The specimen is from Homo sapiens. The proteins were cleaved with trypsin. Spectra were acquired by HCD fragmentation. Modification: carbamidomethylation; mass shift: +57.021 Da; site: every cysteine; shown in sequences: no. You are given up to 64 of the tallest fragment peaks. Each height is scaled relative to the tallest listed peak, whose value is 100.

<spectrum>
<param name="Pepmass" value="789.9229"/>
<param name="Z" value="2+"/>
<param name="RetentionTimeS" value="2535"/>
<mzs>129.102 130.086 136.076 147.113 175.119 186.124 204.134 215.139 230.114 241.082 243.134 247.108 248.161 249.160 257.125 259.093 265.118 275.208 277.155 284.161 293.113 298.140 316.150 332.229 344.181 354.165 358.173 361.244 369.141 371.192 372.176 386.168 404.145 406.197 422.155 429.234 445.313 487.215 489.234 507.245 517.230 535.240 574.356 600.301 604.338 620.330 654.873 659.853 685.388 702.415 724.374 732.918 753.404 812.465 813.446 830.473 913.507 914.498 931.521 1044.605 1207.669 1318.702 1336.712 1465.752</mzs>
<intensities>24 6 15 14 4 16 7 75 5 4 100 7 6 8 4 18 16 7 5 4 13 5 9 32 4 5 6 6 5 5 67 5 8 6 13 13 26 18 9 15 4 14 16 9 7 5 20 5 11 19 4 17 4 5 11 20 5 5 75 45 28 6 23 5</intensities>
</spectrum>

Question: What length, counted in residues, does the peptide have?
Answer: Its length is 13 residues.

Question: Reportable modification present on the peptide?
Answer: No.

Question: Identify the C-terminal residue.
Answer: Lysine, i.e. K.

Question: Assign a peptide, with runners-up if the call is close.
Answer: {"LEEYLTQQEIGKK": "99%"}

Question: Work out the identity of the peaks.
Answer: 243.134 = b2, 215.139 = a2, 931.521 = y8, 372.176 = b3, 1044.605 = y9, 332.229 = y3, 1207.669 = y10, 445.313 = y4, 129.102 = y1-H2O, 1336.712 = y11, 830.473 = y7, 702.415 = y6, 487.215 = internal TQQE, 259.093 = internal EE, 574.356 = y5, 186.124 = internal GK, 265.118 = internal EY-CO, 136.076 = Imm-Y, 507.245 = a4, 147.113 = y1, 535.240 = b4, 422.155 = internal EEY, 293.113 = internal EY, 813.446 = y7-NH3, 685.388 = y6-NH3, 404.145 = internal EEY-H2O, 249.160 = internal YL-CO, 275.208 = y2, 604.338 = y10++, 130.086 = y1-NH3, 358.173 = internal TQQ, 1318.702 = y11-H2O, 406.197 = internal EYL, 812.465 = y7-H2O, 277.155 = internal YL, 354.165 = b3-H2O, 386.168 = internal QQE, 230.114 = internal TQ, 1465.752 = y12, 371.192 = internal QEI, 913.507 = y8-H2O, 914.498 = y8-NH3, 659.853 = y11-H2O++, 344.181 = a3, 241.082 = internal EE-H2O, 257.125 = internal QQ, 724.374 = y12-H2O++, 517.230 = b4-H2O

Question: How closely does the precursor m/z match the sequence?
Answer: The calculated m/z comes out at 789.9223, for an error of +0.7 ppm.